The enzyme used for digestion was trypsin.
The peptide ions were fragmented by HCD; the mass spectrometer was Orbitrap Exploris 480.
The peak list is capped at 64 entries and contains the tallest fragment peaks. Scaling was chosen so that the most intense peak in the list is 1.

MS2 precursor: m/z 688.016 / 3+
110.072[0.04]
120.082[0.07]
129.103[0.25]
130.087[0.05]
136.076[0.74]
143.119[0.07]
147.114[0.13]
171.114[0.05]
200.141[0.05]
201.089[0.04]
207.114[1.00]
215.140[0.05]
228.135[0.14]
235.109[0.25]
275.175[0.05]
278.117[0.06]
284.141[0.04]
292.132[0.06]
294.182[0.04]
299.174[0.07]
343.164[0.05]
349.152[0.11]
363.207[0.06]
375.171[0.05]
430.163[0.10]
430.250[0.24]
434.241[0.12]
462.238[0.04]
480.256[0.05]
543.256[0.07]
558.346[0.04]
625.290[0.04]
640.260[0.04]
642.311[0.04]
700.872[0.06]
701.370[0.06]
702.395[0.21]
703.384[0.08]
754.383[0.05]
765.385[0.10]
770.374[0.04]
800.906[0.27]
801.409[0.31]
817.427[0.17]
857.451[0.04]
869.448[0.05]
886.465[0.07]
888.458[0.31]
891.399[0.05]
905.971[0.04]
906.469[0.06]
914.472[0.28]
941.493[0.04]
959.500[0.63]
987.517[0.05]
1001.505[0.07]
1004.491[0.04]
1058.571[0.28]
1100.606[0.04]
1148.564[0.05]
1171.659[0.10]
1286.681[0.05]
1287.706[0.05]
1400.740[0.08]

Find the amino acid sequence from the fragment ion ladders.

The precursor at m/z 688.016 with charge 3+ has a neutral mass of 2061.026 Da.

y ions in order from the C-terminus, measured from water plus a proton (19.018):
y1 147.114: +128.096 = K
y3 430.250: +283.136 = a gap (could be P + W, in either order)
y4 558.346: +128.096 = K
y6 702.395: +144.049 = a gap (could be G + S, in either order)
y7 817.427: +115.032 = D
y8 888.458: +71.031 = A
y9 959.500: +71.042 = A
y10 1058.571: +99.071 = V
y11 1171.659: +113.088 = L/I
y12 1286.681: +115.022 = D
y13 1400.740: +114.059 = N
Subtracting the last y ion from MH+: 661.29 = a gap, left open

b ions: N-terminus first, starting mass one proton (1.007):
b2 235.109: +234.102 = a gap (could be A + Y, or F + S, or H + P, in either order)
b3 292.132: +57.023 = G
b4 349.152: +57.020 = G
b5 462.238: +113.086 = L/I
b 891.399: +429.161 = a gap, left open
b 1004.491: +113.092 = L/I

From b 462.238, y 1400.740 and the neutral mass: 200.06 = a gap (could be A + E, or C + P, in either order)

What the steps support is <234.102>GGL<200.06>NDLVAAD<144.049>K<283.136>K; they leave the rest open. Mass does not tell L from I, so L stands for either.

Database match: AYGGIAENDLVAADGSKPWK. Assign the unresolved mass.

234.102: AY, 234.100 by calculation
200.06: AE, 200.080 by calculation
144.049: GS, 144.053 by calculation
283.136: PW, 283.132 by calculation
Whole peptide: calculated 2061.017 Da, measured 2061.026.

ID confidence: 0.99
Fragment matches: 129.103 -> y1-H2O, 130.087 -> y1-NH3, 136.076 -> Y immonium, 143.119 -> int. GI-CO, 147.114 -> y1, 171.114 -> int. GI, 201.089 -> int. AE, 207.114 -> a2, 228.135 -> int. GGI, 235.109 -> b2, 278.117 -> int. YGG, 284.141 -> int. PW, 292.132 -> b3, 299.174 -> int. GGIA, 343.164 -> int. NDL, 349.152 -> b4, 430.163 -> int. AEND, 430.250 -> y3, 434.241 -> a5, 462.238 -> b5, 480.256 -> y9²⁺, 558.346 -> y4, 700.872 -> y13²⁺, 701.370 -> y13²⁺ isotope, 702.395 -> y6, 765.385 -> y14²⁺, 800.906 -> y15²⁺, 801.409 -> y15²⁺ isotope, 817.427 -> y7, 857.451 -> y16²⁺, 888.458 -> y8, 891.399 -> b9, 905.971 -> y18-NH3²⁺, 906.469 -> y18-NH3²⁺ isotope, 914.472 -> y18²⁺, 941.493 -> y9-H2O, 959.500 -> y9, 1004.491 -> b10, 1058.571 -> y10, 1171.659 -> y11, 1286.681 -> y12, 1400.740 -> y13